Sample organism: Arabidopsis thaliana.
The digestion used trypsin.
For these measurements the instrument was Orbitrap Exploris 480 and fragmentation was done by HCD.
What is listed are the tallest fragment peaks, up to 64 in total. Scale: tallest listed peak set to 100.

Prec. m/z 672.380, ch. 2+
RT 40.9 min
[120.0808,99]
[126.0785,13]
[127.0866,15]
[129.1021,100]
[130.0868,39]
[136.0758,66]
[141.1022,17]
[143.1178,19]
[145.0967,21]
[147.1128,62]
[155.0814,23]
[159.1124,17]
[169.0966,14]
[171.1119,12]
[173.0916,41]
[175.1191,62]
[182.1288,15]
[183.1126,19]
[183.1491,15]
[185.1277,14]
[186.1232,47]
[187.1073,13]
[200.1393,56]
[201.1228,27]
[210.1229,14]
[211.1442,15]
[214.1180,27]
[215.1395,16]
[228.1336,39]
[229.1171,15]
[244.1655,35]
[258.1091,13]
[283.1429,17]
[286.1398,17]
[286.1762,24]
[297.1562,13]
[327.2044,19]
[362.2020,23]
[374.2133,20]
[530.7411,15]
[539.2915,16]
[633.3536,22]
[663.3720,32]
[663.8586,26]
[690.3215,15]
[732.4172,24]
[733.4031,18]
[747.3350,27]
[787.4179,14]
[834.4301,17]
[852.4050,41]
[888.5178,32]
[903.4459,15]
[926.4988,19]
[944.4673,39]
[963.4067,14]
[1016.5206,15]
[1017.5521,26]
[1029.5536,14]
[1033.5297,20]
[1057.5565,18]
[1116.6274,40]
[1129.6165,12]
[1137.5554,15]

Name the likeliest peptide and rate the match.
QVVEGVVSAIGASK
Posterior probability: 98%

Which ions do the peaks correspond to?
* 147.1128 = y1
* 362.2020 = y4
* 633.3536 = y7
* 732.4172 = y8
* 888.5178 = y10
* 1017.5521 = y11
* 1116.6274 = y12
* 228.1336 = b2
* 327.2044 = b3
* 129.1021 = y1-H2O
* 130.0868 = y1-NH3
* 210.1229 = b2-H2O
* 200.1393 = a2
* 663.3720 = p-H2O^2
* 663.8586 = p-NH3^2
* 286.1398 = int VEG
* 286.1762 = int VVS

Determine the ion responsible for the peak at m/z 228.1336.
Ion b2 is the peak at m/z 228.1336: the first 2 residues (QV), charge 1+.

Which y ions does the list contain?
y1, y4, y7, y8, y10, y11 and y12.

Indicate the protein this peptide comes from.
12-oxophytodienoate reductase 3 (OPR3, Q9FUP0), residues 221 to 234 (other genes whose proteins hold it: 3).